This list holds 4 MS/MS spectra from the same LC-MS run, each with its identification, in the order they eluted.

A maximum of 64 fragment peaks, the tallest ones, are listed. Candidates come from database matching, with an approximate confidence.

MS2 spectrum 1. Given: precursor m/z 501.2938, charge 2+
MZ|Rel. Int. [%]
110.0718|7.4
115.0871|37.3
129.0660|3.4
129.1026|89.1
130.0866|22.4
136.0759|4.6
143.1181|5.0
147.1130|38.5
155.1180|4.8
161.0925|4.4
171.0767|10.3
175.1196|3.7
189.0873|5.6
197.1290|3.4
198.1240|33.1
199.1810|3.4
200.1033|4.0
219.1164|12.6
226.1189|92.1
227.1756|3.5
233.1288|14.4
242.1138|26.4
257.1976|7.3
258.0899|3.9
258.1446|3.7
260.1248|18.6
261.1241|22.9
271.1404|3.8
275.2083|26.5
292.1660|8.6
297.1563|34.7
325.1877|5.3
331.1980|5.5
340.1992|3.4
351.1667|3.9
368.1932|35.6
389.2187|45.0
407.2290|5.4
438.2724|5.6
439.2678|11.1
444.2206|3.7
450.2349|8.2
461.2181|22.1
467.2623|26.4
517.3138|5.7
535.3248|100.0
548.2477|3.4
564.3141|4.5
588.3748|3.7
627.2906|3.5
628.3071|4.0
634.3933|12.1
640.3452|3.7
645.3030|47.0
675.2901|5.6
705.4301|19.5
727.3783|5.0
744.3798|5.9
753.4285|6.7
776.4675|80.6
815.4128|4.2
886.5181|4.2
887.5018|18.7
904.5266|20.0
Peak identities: y1 +K (147.1130) | y2 +K (275.2083) | y3 +Y (438.2724) | y4 +P (535.3248) | y5 +V (634.3933) | y6 +A (705.4301) | y7 +A (776.4675) | y8 +Q (904.5266) | b2 +PQ (226.1189) | b3 +A (297.1563) | b4 +A (368.1932) | b5 +V (467.2623) | b6 +P (564.3141) | b7 +Y (727.3783) | y1-18 (129.1026) | y1-17 (130.0866) | y2-18 (257.1976) | y4-18 (517.3138) | y8-17 (887.5018) | b4-17 (351.1667) | b5-17 (450.2349) | a2 (198.1240) | a4 (340.1992) | a5 (439.2678) | internal VP (197.1290) | internal QA (200.1033) | internal PY-28 (233.1288) | internal PY (261.1241) | internal QAA (271.1404) | internal YK (292.1660) | internal PYK (389.2187) | Imm-Y (136.0759)
Peptide candidates:
  PQAAVPYKK (confidence 99%)
Mods: none
Calculated mass: 1000.5706 Da
Matched intensity: 74%
Stretches of unproven order: none

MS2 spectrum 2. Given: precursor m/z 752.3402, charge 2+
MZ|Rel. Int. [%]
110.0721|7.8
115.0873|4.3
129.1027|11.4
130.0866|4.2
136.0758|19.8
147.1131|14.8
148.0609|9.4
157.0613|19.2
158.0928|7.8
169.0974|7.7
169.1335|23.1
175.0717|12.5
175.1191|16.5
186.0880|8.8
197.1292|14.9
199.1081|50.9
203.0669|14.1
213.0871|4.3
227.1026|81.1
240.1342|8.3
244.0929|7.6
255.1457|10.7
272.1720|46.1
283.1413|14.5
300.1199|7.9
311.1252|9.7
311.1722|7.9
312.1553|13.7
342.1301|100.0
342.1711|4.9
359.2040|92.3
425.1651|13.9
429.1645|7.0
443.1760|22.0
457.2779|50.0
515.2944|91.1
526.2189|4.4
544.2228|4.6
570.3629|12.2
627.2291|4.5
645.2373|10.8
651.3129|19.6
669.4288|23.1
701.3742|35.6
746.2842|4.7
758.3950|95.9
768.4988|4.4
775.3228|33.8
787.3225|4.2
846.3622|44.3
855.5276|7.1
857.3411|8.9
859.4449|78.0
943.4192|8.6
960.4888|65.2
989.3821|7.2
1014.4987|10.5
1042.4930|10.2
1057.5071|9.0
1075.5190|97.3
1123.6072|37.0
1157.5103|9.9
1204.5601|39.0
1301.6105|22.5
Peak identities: y1 +R (175.1191) | y2 +P (272.1720) | y3 +S (359.2040) | y5 +GV (515.2944) | y6 +W (701.3742) | y7 +G (758.3950) | y8 +T (859.4449) | y9 +T (960.4888) | y10 +D (1075.5190) | y11 +E (1204.5601) | y12 +P (1301.6105) | y12^2 (651.3129) | b2 +SD (203.0669) | b3 +P (300.1199) | b4 +E (429.1645) | b6 +DT (645.2373) | b7 +T (746.2842) | b9 +GW (989.3821) | y1-17 (158.0928) | y2-17 (255.1457) | y10-18 (1057.5071) | b6-18 (627.2291) | a2 (175.0717) | internal PE-28 (199.1081) | internal DP (213.0871) | internal PE (227.1026) | internal DPE (342.1301) | internal PEDT (443.1760) | internal PEDTT (544.2228)
Peptide candidates:
  SDPEDTTGWGVSPR (confidence 99%)
Mods: none
Calculated mass: 1502.6638 Da
Matched intensity: 68%
Stretches of unproven order: S1-D2, G10-V11

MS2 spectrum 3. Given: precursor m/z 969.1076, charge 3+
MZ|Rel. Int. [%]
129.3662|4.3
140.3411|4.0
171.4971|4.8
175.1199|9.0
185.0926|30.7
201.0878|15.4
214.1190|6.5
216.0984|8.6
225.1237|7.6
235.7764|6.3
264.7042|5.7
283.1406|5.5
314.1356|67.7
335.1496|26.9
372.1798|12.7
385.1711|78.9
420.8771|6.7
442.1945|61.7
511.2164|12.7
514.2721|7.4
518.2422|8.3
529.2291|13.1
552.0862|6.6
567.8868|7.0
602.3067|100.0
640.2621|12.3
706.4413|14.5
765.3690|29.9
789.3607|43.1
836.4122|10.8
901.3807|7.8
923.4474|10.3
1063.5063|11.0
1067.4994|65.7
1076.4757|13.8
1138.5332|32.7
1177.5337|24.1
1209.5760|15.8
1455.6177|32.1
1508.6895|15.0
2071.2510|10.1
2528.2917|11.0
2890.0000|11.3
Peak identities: y1 +R (175.1199) | y2 +C[Carbamidomethyl] (335.1496) | y5 +PAV (602.3067) | y6 +Y (765.3690) | y7 +A (836.4122) | y8 +S (923.4474) | y10 +GS (1067.4994) | y11 +A (1138.5332) | y12 +A (1209.5760) | y17 (1508.6895) | b2 +[Acetyl]-AA (185.0926) | b3 +E (314.1356) | b4 +A (385.1711) | b5 +G (442.1945) | b6 +S (529.2291) | b6-18 (511.2164) | b7-18 (640.2621) | internal AE (201.0878) | internal AAA (214.1190) | internal AGS (216.0984)
Peptide candidates:
  [Acetyl]-AAEAGSEEGGPVTAGAGGGGAAAGSSAYPAVC[Carbamidomethyl]R (confidence 90%)
Mods: acetylation on the N-terminus and carbamidomethylation on C32
Calculated mass: 2904.2944 Da
Matched intensity: 70%
Stretches of unproven order: A1-A2, E7-A16, G17-A21, G24-S25, P29-V31

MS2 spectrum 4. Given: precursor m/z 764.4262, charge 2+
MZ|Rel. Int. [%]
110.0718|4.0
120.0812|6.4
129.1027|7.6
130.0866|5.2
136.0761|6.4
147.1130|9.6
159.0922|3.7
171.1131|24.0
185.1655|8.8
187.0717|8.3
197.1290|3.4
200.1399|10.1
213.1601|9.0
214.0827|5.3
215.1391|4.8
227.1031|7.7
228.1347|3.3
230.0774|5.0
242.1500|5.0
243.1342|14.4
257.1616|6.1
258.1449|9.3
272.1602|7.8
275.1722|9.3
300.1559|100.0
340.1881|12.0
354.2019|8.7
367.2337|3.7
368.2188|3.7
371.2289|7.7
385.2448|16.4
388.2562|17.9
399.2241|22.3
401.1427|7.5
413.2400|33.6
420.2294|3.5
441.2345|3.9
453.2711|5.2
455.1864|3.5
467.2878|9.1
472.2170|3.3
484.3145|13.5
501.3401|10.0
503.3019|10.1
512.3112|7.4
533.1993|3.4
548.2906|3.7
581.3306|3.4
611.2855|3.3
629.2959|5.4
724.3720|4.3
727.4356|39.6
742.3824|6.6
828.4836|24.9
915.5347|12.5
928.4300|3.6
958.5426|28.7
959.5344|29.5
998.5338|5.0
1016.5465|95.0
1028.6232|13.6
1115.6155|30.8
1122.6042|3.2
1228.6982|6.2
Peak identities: y1 +K (147.1130) | y2 +Q (275.1722) | y3 +I (388.2562) | y4 +I (501.3401) | y6 +PE (727.4356) | y7 +T (828.4836) | y9 +GM (1016.5465) | y10 +V (1115.6155) | y11 +L (1228.6982) | b2 +LG (171.1131) | b3 +E (300.1559) | b4 +L (413.2400) | b5 +V (512.3112) | y1-18 (129.1027) | y1-17 (130.0866) | y2-18 (257.1616) | y2-17 (258.1449) | y3-17 (371.2289) | y4-17 (484.3145) | y9-18 (998.5338) | a3 (272.1602) | a4 (385.2448) | internal LV-28 (185.1655) | internal GE (187.0717) | internal LV (213.1601) | internal EL-28 (215.1391) | internal PE (227.1031) | internal IQ (242.1500) | internal EL (243.1342) | internal PEI (340.1881) | internal GELV (399.2241) | internal TPEI (441.2345) | internal PEII (453.2711) | internal PEIIQ (581.3306)
Peptide candidates:
  LGELVGMTPEIIQK (confidence 99%)
Mods: none
Calculated mass: 1526.8378 Da
Matched intensity: 73%
Stretches of unproven order: L1-G2, G6-M7, P9-E10

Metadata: The material is from Homo sapiens. Experimental condition: strain: HEK293T; material: cells; method: Q Exactive, data-dependent MS/MS. Fragmented using HCD.